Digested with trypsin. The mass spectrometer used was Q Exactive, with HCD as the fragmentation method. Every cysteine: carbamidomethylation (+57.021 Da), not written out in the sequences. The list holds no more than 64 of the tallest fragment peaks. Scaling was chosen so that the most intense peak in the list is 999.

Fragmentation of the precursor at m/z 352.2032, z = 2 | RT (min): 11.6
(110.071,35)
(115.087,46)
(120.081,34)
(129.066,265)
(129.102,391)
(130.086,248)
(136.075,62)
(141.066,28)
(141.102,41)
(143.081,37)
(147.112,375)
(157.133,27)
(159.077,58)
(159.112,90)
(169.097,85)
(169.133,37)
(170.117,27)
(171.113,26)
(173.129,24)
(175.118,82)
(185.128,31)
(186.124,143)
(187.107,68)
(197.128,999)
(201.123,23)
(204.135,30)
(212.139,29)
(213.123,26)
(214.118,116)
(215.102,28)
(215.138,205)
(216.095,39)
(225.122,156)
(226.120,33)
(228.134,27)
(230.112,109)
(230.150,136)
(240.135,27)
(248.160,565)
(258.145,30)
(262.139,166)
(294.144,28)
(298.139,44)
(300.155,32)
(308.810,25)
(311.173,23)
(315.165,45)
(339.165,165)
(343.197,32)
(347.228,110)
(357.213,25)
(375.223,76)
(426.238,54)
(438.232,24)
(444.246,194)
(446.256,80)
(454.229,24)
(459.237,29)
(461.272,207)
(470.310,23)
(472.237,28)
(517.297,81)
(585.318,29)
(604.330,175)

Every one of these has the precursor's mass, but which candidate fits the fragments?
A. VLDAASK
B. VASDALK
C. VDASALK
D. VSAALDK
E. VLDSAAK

Choice D, VSAALDK. A count of matched b and y ions gives 2 for A, 5 for B, 3 for C, 8 for D and 2 for E.

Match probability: 0.99
Identified fragments:
147.112	y1 +K
262.139	y2 +D
375.223	y3 +L
446.256	y4 +A
517.297	y5 +A
604.330	y6 +S
187.107	b2 +VS
258.145	b3 +A
129.102	y1-18
130.086	y1-17
357.213	y3-18
169.097	b2-18
240.135	b3-18
311.173	b4-18
159.112	a2
230.150	a3
343.197	precursor-18^2
230.112	int(SAA)
300.155	int(ALD)